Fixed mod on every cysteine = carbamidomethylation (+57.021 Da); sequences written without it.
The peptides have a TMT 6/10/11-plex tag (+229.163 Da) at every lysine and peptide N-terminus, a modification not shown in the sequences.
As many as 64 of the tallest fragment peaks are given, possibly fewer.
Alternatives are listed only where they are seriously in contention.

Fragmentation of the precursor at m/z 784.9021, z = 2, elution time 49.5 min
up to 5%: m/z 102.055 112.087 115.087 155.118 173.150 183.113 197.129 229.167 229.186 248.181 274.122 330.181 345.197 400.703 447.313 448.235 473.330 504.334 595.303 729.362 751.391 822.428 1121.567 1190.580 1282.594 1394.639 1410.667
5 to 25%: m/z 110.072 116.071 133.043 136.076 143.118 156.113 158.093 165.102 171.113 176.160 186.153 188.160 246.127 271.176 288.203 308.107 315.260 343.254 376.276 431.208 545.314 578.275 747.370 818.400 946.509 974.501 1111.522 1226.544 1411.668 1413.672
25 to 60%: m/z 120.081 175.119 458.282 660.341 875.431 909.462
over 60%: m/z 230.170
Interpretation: LDSDSAGVFCIR, almost certain
Precursor mass error: +1.9 ppm
Explained intensity: 74%
Bonds covered: 11 of 11
Organism: Mus musculus
Precursor neutral mass: 1567.790 Da
Order not shown by the fragments: none
What each peak is: immonium R-NH3 (112.087); immonium F (120.081); immonium C(cam) (133.043); y1-NH3 (158.093); y1 (175.119); intact tag (230.170); int CI-CO (246.127); y2-NH3 (271.176); int CI (274.122); y2 (288.203); int FC (308.107); a1 (315.260); b1 (343.254); y3-NH3 (431.208); y3 (448.235); b2 (458.282); b3 (545.314); y4-NH3 (578.275); y4 (595.303); b4 (660.341); b5-H2O (729.362); b5 (747.370); y6 (751.391); y7 (822.428); b7 (875.431); y8 (909.462); a8 (946.509); b8 (974.501); y10 (1111.522); b9 (1121.567); y11 (1226.544)

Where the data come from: The sample is from Mus musculus. Sample conditions: strain: C57BL/6 background; material: tibialis anterior muscle; health: mixed: healthy and Duchenne muscular dystrophy models; time: 80 weeks of age; multiplexed genotypes: wild type, mdx, mdx52 (3 mice each); fraction: IEF fraction 21. Protease: trypsin. Spectra from Q Exactive, fragmentation method HCD.